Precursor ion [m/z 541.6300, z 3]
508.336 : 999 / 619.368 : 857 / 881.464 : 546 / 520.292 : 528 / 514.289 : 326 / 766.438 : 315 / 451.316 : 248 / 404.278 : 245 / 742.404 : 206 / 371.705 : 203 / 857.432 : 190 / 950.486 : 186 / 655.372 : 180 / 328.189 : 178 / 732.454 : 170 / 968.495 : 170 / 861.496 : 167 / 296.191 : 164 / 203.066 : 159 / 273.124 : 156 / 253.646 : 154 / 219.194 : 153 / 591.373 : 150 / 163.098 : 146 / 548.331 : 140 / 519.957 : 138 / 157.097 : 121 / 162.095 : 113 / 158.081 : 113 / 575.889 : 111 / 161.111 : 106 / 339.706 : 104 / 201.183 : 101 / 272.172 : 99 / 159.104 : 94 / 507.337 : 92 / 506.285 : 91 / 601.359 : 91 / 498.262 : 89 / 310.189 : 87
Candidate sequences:
* [+304.2054]-VGSAFDSM[+15.9949]GK[+304.2054]	99%
PTMs: an iTRAQ 8-plex tag on the N-terminus, oxidation on M8 and an iTRAQ 8-plex tag on K10 | Mass error: +5.3 ppm | Explained intensity: 69% | Bonds covered: 8 of 9 | Measured neutral mass: 1621.868 Da
Fragment assignments: 508.336 is y2, 619.368 is b4, 881.464 is b6, 520.292 is precursor-CH4SO(3+), 766.438 is b5, 451.316 is y1, 404.278 is b1, 742.404 is y4, 371.705 is y4(2+), 857.432 is y5, 950.486 is b7-H2O, 655.372 is y3, 328.189 is y3(2+), 968.495 is b7, 296.191 is y3-CH4SO(2+), 203.066 is int. DS, 591.373 is a4, 548.331 is b3, 339.706 is y4-CH4SO(2+), 601.359 is b4-H2O

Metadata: Taxon: Phaeodactylum tricornutum. Sample conditions: material: cells; fraction: fraction 4. Data acquired on LTQ Orbitrap Velos.